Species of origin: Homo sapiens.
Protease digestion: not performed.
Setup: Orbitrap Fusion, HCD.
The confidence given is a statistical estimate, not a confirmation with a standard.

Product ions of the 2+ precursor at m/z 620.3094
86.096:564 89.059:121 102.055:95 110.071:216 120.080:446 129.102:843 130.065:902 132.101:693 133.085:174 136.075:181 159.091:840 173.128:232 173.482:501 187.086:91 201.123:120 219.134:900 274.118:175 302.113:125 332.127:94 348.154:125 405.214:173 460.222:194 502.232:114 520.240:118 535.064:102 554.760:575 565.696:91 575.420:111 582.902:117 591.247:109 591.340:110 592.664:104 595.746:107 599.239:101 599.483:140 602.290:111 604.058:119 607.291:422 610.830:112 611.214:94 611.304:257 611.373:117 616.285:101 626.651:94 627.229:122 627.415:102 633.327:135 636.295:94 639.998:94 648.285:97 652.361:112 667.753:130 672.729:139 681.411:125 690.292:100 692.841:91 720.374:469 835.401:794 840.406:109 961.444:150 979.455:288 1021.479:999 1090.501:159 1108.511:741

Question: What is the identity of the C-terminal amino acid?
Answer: It is leucine or isoleucine (L/I).

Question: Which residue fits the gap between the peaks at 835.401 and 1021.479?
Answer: The residue mass of tryptophan (W) is 186.079, which matches the gap of 186.078.

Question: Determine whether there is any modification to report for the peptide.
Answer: No reportable modification.

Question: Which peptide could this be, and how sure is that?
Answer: KMAEFLDWSL
Probability: 0.99

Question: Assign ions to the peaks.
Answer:
- b8, 1021.479
- y2, 219.134
- imm. W, 159.091
- b7, 835.401
- b9, 1108.511
- y1, 132.101
- b9++, 554.760
- imm. L/I, 86.096
- b6, 720.374
- imm. F, 120.080
- b5, 607.291
- p-H2O++, 611.304
- b4, 460.222
- int. WS, 274.118
- y3, 405.214
- b9-H2O, 1090.501
- y5, 633.327
- int. DW, 302.113
- int. AEF, 348.154
- y2-H2O, 201.123
- y4, 520.240
- y4-H2O, 502.232
- imm. E, 102.055
- int. MAE, 332.127